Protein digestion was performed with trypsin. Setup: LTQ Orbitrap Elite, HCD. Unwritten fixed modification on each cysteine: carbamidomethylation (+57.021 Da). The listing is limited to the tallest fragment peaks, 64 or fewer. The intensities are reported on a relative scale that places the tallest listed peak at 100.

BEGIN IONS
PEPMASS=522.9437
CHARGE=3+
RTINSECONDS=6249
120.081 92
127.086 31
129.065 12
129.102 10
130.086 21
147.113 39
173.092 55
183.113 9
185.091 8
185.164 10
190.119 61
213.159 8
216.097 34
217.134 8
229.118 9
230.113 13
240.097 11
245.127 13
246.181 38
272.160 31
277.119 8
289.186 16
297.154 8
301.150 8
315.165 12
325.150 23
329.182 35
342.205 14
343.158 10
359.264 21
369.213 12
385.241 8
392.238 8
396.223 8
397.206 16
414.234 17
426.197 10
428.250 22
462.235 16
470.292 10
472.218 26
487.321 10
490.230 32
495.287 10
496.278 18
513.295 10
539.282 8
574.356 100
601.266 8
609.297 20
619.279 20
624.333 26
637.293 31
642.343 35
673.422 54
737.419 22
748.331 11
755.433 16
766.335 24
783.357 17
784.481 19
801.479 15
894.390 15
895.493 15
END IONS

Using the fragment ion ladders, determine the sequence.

In neutral form, the 3+ precursor at m/z 522.9437 has a mass of 1565.809 Da.

For the y series, read from the C-terminus and start from water plus a proton (19.018):
y1 147.113: +128.095 = K
y2 246.181: +99.068 = V
y3 359.264: +113.083 = L/I
y4 487.321: +128.057 = Q
y5 574.356: +87.035 = S
y6 673.422: +99.066 = V
y7 801.479: +128.057 = Q
From the final y ion to the whole peptide (MH+): 765.34 = a gap (residues unknown)

Beginning at a proton (1.007), read the b ions from the N-terminus:
b2 245.127: +244.120 = a gap consistent with F + P, or L/I + M
b(n) 490.230: +245.103 = a gap consistent with M + N
b(n) 637.293: +147.063 = F
b(n) 766.335: +129.042 = E
b(n) 894.390: +128.055 = Q

Partial sequence: {244.120}{245.103}FEQVSQLVK. Mass does not tell L from I, so L stands for either.

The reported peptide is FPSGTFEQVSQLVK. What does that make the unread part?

244.120 Da is FP, whose residues add up to 244.121.
245.103 Da is SGT, whose residues add up to 245.101.
Whole peptide: calculated 1565.809 Da, measured 1565.809.

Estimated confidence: firm
Peak identities:
- 147.113: y1
- 246.181: y2
- 359.264: y3
- 487.321: y4
- 574.356: y5
- 673.422: y6
- 801.479: y7
- 245.127: b2
- 490.230: b5
- 637.293: b6
- 766.335: b7
- 894.390: b8
- 129.102: y1-H2O
- 130.086: y1-NH3
- 470.292: y4-NH3
- 392.238: y7-H2O(2+)
- 472.218: b5-H2O
- 619.279: b6-H2O
- 748.331: b7-H2O
- 217.134: a2
- 462.235: a5
- 609.297: a6
- 185.091: internal PS
- 185.164: internal LV-CO
- 213.159: internal LV
- 216.097: internal SQ
- 277.119: internal FE
- 297.154: internal QVS-H2O
- 315.165: internal QVS
- 329.182: internal SQL
- 343.158: internal PSGT
- 428.250: internal VSQL
- 120.081: imm(F)